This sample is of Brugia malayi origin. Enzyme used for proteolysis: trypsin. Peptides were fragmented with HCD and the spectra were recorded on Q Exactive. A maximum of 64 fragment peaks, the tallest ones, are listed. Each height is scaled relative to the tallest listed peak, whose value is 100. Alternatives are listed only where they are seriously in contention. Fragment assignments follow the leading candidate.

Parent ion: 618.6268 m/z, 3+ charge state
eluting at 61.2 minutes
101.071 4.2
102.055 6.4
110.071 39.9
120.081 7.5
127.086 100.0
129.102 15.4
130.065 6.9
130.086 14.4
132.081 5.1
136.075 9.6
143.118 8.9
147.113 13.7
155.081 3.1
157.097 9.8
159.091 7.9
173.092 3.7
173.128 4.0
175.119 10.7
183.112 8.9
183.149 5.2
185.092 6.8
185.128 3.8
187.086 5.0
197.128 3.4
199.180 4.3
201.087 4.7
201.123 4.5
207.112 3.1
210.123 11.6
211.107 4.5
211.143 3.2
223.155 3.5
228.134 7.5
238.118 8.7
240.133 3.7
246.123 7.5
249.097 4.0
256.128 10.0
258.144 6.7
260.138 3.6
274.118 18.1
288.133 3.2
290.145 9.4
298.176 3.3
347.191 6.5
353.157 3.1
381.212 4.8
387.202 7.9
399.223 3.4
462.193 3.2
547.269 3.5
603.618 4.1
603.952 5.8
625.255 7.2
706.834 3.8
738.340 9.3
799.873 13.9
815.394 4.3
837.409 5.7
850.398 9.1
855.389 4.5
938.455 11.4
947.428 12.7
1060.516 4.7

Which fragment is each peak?
ion	m/z
y1 +K	147.11
y3 +AE	347.19
y5 +AE	547.27
y9	947.43
y10 +L	1060.52
y13^2 +SQH	706.83
y14^2 +W	799.87
y15^2 +T	850.40
b1 +[Carbamidomethyl]-P	155.08
b2 +T	256.13
y1-H2O	129.10
y1-NH3	130.09
y2-H2O	258.14
b2-H2O	238.12
a1	127.09
a2	228.13
internal AE-CO	173.09
internal AE	201.09
internal WS-CO	246.12
internal TW-CO	260.14
internal WS	274.12
internal TW	288.13
internal SQH	353.16
internal LGLD	399.22
imm Q	101.07
imm E	102.06
imm H	110.07
imm W	159.09

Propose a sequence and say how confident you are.
1. [Carbamidomethyl]-PTWSQHLGLDDAEAEK | 90%

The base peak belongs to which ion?
At m/z 127.086: a1, corresponding to the first residue (P), charge 1+, minus CO.

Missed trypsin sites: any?
There are none.